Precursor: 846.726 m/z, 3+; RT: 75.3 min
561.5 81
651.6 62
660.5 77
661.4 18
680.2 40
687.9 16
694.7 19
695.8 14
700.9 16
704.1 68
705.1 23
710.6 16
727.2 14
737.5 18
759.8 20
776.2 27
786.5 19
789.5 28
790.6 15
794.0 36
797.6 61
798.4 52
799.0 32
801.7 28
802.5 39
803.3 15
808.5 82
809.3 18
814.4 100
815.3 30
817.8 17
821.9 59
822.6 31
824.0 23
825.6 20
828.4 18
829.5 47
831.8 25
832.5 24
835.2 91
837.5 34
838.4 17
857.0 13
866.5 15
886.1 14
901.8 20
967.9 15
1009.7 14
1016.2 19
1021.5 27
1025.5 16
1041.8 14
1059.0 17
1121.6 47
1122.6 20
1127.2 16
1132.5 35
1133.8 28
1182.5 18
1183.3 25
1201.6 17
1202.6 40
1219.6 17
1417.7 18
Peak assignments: 814.4 [precursor-H3PO4+++], 561.5 [b11-H3PO4++ or y10++], 660.5 [y12++ or b13-H3PO4++], 704.1 [y13++], 1121.6 [y10+], 680.2 [y5+], 1132.5 [b10+], 1133.8 [b22-H3PO4++], 901.8 [b17++], 1122.6 [y10+ 13C], 737.5 [y6+], 1417.7 [b13+], 1182.5 [b22++], 1219.6 [b11+], 866.5 [y7+]
Best candidate: (pyro)-QSLGES(ph)PRTLSPTPSAEGYQDVR
Confidence: 30%
Not ruled out: (pyro)-QS(ph)LGESPRTLSPTPSAEGYQDVR, 25%; (pyro)-QSLGESPRTLS(ph)PTPSAEGYQDVR, 20%; (pyro)-QSLGESPRT(ph)LSPTPSAEGYQDVR, 10%; something else, 15%
The doubt is over which residue is modified.
Protein match: Actin-binding LIM protein 1 (Ablim1, Q8K4G5)
Protein positions: 465-487
Protein's organism: Mus musculus

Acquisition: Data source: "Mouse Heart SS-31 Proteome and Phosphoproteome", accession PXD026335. Sample species: Mus musculus. The protease used was trypsin. Fragmented by CID. Fragment tolerance: 0.5 m/z.